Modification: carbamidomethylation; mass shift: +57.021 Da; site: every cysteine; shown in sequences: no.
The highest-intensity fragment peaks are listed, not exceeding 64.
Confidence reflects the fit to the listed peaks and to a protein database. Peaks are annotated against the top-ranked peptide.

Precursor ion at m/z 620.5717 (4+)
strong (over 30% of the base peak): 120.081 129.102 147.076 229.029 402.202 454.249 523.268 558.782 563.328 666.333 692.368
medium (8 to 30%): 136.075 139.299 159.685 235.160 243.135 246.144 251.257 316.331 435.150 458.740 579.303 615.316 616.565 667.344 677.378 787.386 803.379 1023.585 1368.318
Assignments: 563.328 -> y4, 692.368 -> y5, 454.249 -> y7^2, 579.303 -> b5, 666.333 -> b6, 803.379 -> b7, 402.202 -> b7^2, 458.740 -> b8^2, 523.268 -> b9^2, 558.782 -> b10^2, 615.316 -> b11^2, 120.081 -> F immonium
Best candidate: RAFGFSHLEALLDDSKELQRF 0.99
Modified residues: none | Formula: C112H171N31O33 | Calculated mass: 2478.2656 Da | Error: -3.2 ppm | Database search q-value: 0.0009 | Protein: Ubiquitin thioesterase OTUB1 (OTUB1, Q96FW1) | Location: 94-114 | Organism: Homo sapiens | Termini: one end was not made by the enzyme

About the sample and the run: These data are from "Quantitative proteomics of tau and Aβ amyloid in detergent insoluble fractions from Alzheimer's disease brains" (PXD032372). The biological source of the sample is Homo sapiens. Sample conditions: material: frontal cortex; clinical group: Alzheimer's disease. The sample was digested using Lys-N. Precursors were fragmented using HCD; instrument: Orbitrap Eclipse.